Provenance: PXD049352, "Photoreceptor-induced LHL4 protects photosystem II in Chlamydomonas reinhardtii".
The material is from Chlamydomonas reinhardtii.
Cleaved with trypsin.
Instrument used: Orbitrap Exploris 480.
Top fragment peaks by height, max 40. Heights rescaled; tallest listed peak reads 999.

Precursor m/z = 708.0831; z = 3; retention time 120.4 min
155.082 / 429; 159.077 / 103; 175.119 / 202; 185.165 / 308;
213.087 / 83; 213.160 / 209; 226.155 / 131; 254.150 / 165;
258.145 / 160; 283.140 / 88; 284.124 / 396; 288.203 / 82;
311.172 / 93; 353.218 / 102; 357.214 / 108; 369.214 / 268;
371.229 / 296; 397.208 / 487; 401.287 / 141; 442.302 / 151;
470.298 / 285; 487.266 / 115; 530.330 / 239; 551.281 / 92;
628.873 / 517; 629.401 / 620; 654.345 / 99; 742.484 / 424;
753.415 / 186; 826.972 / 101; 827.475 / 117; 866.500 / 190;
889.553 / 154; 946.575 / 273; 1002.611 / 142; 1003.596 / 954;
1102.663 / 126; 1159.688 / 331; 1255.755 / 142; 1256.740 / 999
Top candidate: IVTGVPDAIPGVGGFIVELLR
Posterior probability: 99%
PTMs: none
Elemental formula: C99H164N24O27
Theoretical neutral mass: 2121.2198 Da
Precursor mass error: +3.6 ppm
Explained intensity: 90%
Bonds covered: 16 of 20
Protein: Cytochrome b6 (petB, Q00471)
Species: Chlamydomonas reinhardtii
Fragment matches:
int PG	155.082
int TG	159.077
y1	175.119
a2	185.165
int PD	213.087
b2	213.160
int GVP	254.150
int VTG	258.145
int PDA	284.124
y2	288.203
int PGVG	311.172
b4-H2O	353.218
int VTGV	357.214
b4	371.229
int PDAI	397.208
y3	401.287
a5	442.302
b5	470.298
y4	530.330
int PDAIPG	551.281
y12^2	628.873
y5	629.401
y6	742.484
b8	753.415
y16^2	826.972
y16^2 M+1	827.475
b9	866.500
y7	889.553
y8	946.575
y9	1003.596
y10	1102.663
y11	1159.688
y12	1256.740